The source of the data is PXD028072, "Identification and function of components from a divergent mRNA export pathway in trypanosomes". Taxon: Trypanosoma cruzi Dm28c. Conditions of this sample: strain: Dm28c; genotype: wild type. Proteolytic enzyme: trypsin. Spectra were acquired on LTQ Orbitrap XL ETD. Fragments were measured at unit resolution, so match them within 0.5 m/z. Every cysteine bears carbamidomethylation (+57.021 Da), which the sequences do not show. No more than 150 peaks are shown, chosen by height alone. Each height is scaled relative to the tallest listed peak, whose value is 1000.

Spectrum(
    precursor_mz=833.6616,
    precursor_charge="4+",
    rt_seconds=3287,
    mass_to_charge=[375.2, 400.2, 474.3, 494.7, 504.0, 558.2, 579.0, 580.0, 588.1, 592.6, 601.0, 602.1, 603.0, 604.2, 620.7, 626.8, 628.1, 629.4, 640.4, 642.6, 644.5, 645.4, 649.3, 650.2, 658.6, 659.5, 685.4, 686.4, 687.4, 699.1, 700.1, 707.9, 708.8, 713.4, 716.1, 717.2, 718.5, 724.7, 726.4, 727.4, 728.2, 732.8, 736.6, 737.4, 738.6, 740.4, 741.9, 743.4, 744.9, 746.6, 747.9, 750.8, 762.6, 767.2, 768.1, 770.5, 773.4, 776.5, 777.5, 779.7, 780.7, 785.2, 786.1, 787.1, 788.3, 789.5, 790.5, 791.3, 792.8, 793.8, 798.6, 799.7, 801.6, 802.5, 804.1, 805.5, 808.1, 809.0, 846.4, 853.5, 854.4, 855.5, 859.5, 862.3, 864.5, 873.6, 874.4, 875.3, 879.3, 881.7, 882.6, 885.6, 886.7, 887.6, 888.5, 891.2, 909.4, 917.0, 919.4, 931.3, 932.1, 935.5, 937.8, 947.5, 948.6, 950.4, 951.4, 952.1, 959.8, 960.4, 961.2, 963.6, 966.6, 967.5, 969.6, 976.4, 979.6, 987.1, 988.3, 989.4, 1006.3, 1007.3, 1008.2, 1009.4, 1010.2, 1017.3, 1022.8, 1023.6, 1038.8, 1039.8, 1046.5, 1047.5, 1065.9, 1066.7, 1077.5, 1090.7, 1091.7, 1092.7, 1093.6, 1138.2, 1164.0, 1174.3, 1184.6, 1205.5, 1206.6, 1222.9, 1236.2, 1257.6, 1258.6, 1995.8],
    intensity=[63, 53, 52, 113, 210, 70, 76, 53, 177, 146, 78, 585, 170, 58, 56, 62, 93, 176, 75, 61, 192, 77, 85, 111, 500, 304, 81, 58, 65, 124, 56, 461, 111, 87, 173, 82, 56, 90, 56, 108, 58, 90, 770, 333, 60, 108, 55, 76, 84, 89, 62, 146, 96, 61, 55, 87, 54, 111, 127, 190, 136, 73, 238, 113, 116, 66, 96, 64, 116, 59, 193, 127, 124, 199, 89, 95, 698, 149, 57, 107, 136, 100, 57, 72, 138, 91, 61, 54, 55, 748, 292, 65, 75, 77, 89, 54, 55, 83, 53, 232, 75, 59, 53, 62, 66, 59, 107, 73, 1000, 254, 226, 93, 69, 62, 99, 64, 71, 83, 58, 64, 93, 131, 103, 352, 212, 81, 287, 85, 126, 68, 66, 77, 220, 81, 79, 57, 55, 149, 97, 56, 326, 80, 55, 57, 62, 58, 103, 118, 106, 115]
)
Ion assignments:
  959.8 y18++
  736.6 b14++
  881.7 y16++
  808.1 y15++
  602.1 b11++ or y5
  658.6 b12++
  707.9 b13++
  1009.4 y19++
  1164.0 y22++
  1022.8 y29+++
  960.4 b19++
  786.1 b15++
  931.3 y17++
  1065.9 y20++
  504.0 b9++
  779.7 y14++
  588.1 y16+++
  629.4 y10++
  1257.6 y10
  853.5 y7
  1258.6 y10 iso1
  628.1 b5
  1006.3 b9
  1077.5 y9-NH3
  862.3 b7
  966.6 y8
  989.4 b9-NH3
  375.2 y3
  859.5 b16++
  1184.6 b11-H2O
  919.4 b8
Matches:
#1 (ac)-SHCSNPHGSPVLVGVFGGSGVYQLHNLNEVK - secure
PTMs: acetylation on the N-terminus | Calculated monoisotopic mass: 3330.6204 Da | Precursor neutral mass: 3330.617 Da